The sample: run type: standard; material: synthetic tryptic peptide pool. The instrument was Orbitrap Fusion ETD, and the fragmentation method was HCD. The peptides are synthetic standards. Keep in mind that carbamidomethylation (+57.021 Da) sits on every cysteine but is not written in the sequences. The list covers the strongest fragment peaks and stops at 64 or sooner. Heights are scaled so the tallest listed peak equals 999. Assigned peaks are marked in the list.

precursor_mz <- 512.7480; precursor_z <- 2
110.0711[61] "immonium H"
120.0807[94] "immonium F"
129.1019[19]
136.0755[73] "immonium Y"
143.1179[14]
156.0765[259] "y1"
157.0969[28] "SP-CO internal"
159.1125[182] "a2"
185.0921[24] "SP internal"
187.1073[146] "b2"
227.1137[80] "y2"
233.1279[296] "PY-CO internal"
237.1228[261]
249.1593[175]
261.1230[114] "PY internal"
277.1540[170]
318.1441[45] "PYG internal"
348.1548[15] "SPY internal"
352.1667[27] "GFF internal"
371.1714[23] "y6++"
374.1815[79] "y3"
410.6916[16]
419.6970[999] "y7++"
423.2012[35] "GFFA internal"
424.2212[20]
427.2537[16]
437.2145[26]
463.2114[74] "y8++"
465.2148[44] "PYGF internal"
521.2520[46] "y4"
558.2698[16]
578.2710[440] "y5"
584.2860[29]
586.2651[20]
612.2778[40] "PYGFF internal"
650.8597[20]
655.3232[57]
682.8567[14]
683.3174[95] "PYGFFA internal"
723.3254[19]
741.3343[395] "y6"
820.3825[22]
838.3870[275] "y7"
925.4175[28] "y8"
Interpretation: VSPYGFFAH (99%)
Chemical formula: C51H65N11O12; Precursor mass error: +0.0 ppm; Share of listed intensity explained: 81%; Bonds covered: 8 of 8; Precursor neutral mass: 1023.481 Da; Specificity: one end was not made by the enzyme; Residues the ladder does not order: none